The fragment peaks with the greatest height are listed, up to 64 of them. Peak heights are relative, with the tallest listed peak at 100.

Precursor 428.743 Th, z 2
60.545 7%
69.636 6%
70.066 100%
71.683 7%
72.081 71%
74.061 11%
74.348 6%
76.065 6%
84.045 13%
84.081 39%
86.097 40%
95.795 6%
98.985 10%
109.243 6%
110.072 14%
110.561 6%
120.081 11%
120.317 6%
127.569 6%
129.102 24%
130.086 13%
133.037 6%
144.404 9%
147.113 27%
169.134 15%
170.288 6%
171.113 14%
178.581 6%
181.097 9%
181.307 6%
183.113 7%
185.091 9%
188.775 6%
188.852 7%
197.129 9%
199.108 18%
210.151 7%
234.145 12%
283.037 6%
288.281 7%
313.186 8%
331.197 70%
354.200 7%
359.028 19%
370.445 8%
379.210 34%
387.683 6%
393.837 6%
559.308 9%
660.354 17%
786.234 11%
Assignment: VPTIDPSK
P(correct): 99%
Calculated mass: 855.4702 Da | Intensity explained: 70% | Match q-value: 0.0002 | Species: Sparus aurata | Order not fixed by the main ion series: I4-D5
Fragment matches:
* 147.113 = y1
* 234.145 = y2
* 331.197 = y3
* 559.308 = y5
* 660.354 = y6
* 379.210 = y7^2
* 197.129 = b2
* 129.102 = y1-H2O
* 130.086 = y1-NH3
* 313.186 = y3-H2O
* 169.134 = a2
* 171.113 = internal PT-CO
* 181.097 = internal PT-H2O
* 185.091 = internal PS
* 199.108 = internal PT
* 70.066 = imm(P)
* 72.081 = imm(V)
* 74.061 = imm(T)
* 84.081 = imm(K-NH3)
* 86.097 = imm(L/I)

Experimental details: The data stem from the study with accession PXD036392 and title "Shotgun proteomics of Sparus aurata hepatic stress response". Material from Sparus aurata was analysed. Sample details: material: liver; trial: net handling; time: 45 days. For digestion, trypsin was used. The instrument used was Q Exactive.